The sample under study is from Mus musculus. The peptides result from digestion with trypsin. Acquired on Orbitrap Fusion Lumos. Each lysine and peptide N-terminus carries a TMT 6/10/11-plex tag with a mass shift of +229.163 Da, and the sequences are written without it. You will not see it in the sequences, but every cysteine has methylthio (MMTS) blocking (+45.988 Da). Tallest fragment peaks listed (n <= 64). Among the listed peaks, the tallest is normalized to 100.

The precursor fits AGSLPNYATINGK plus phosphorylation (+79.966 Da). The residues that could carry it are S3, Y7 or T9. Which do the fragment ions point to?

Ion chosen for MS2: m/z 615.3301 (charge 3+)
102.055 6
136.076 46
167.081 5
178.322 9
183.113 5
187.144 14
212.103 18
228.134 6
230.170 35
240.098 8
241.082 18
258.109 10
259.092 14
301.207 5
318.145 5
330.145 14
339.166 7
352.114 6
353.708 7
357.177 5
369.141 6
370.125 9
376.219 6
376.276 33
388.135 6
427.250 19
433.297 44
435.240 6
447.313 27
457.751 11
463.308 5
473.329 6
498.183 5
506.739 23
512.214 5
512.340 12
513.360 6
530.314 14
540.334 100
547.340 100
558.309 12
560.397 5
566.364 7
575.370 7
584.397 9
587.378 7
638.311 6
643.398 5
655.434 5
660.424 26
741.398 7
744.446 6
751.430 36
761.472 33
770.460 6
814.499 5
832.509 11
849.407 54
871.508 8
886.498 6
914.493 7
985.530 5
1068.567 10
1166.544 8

The modified site is S3, giving AGS[+79.9663]LPNYATINGK. There is a fit between b4 at 638.311 and b6 at 849.407 and S3, and none between b4 at 638.311 and b6 at 849.407 and Y7. S3 fits y5 at 761.472, y6 at 832.509 and b6 at 849.407; the alternative, T9, fails to.

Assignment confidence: 99%
Peak assignments:
136.076: immonium Y
212.103: int PN
228.134: int IN
230.170: whole tag
301.207: b1
376.276: y1
427.250: b3-H3PO4
433.297: y2
530.314: y3-NH3
540.334: b4-H3PO4
547.340: y3
638.311: b4
643.398: y4-NH3
660.424: y4
744.446: y5-NH3
751.430: b6-H3PO4
761.472: y5
814.499: y6-H2O
832.509: y6
849.407: b6
914.493: b7-H3PO4
985.530: b8-H3PO4
1166.544: b9-H2O